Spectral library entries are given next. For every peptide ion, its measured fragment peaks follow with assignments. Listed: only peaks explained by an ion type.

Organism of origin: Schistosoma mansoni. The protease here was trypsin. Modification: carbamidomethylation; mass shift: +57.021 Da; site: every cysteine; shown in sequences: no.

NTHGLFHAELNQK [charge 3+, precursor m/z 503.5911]
110.071 → 1000 <imm(H)>
120.081 → 505 <imm(F)>
129.102 → 723 <y1-18>
130.086 → 287 <y1-17>
147.113 → 437 <y1>
216.098 → 78 <b2>
258.143 → 131 <y2-17>
455.242 → 87 <int(HGLF)>
506.234 → 71 <b5-17>
523.259 → 112 <b5>
647.336 → 73 <y11^2>
702.380 → 95 <y6>
790.372 → 176 <b7-17>
807.392 → 89 <b7>
839.443 → 97 <y7>
1007.474 → 156 <b9>
Posterior probability: 0.99

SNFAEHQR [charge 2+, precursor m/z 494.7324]
84.045 → 218 <imm(E-18)>
87.055 → 142 <imm(N)>
101.071 → 172 <imm(Q)>
102.055 → 203 <imm(E)>
110.071 → 1000 <imm(H)>
112.087 → 142 <imm(R-17)>
120.081 → 509 <imm(F)>
158.092 → 170 <y1-17>
175.118 → 944 <y1>
185.055 → 113 <b2-17>
202.082 → 586 <b2>
303.177 → 146 <y2>
349.152 → 68 <b3>
440.235 → 452 <y3>
551.271 → 49 <y4-18>
569.280 → 282 <y4>
640.313 → 497 <y5>
787.380 → 152 <y6>
Posterior probability: 0.99

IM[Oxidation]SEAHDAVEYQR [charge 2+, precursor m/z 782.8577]
110.069 → 269 <imm(H)>
136.075 → 126 <imm(Y)>
158.092 → 126 <y1-17>
175.119 → 890 <y1>
197.128 → 108 <b2-64>
466.242 → 247 <y3>
595.280 → 203 <y4>
694.348 → 185 <y5>
765.385 → 939 <y6>
880.413 → 655 <y7>
1017.477 → 1000 <y8>
1088.511 → 341 <y9>
1304.586 → 517 <y11>
Posterior probability: 0.99

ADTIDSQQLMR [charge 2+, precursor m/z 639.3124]
112.087 → 140 <imm(R-17)>
159.076 → 147 <a2>
175.119 → 1000 <y1>
187.071 → 229 <b2>
270.107 → 242 <b3-18>
288.118 → 220 <b3>
675.357 → 98 <y5>
762.393 → 402 <y6>
877.417 → 674 <y7>
Posterior probability: 0.99